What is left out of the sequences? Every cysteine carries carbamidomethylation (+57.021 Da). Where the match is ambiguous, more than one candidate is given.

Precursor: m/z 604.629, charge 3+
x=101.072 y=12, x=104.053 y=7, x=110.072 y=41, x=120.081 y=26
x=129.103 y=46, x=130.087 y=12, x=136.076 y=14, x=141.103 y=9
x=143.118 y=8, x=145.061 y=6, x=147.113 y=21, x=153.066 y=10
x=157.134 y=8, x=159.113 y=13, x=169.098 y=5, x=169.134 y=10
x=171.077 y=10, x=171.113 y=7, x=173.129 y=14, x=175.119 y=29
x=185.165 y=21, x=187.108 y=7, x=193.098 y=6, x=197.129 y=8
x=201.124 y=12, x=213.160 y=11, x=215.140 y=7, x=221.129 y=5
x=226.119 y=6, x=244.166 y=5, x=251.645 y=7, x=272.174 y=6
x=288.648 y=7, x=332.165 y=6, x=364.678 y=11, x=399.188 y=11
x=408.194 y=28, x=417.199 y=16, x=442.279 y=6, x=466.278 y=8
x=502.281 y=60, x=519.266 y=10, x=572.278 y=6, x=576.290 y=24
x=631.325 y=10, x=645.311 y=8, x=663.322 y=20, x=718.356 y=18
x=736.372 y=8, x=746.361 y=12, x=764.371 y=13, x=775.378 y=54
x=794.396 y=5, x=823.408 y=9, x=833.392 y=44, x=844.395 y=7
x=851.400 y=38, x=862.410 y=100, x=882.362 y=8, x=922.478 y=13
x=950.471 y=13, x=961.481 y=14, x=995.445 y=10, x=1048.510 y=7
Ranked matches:
1. RGASFGSTSVSGSEPVMR | 99%
Mods: none
Theoretical neutral mass: 1810.8632 Da
Bonds covered: 11 of 17
Source protein: Stonin-2 (STON2, Q8WXE9)
Neutral mass: 1810.865 Da
Order not fixed by the main ion series: R1-F5, P15-M17
Identified fragments:
104.053	imm M
120.081	imm F
145.061	internal GS
159.113	internal SV-CO
169.098	internal SV-H2O
169.134	internal PV-CO
175.119	y1
187.108	internal SV
197.129	internal PV
251.645	y4^2
288.648	b6^2
332.165	b7^2
417.199	b9-H2O^2
502.281	y4
519.266	b5
576.290	b6
631.325	y5
645.311	b7-H2O
663.322	b7
718.356	y6
736.372	a8
746.361	b8-H2O
764.371	b8
775.378	y7
823.408	a9
833.392	b9-H2O
844.395	y8-H2O
851.400	b9
862.410	y8
922.478	a10
950.471	b10
961.481	y9
1048.510	y10

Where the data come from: The specimen is from Homo sapiens. The sample: material: bladder tissue; method: LC-MS/MS, Q Exactive HF. Which fragmentation method? HCD.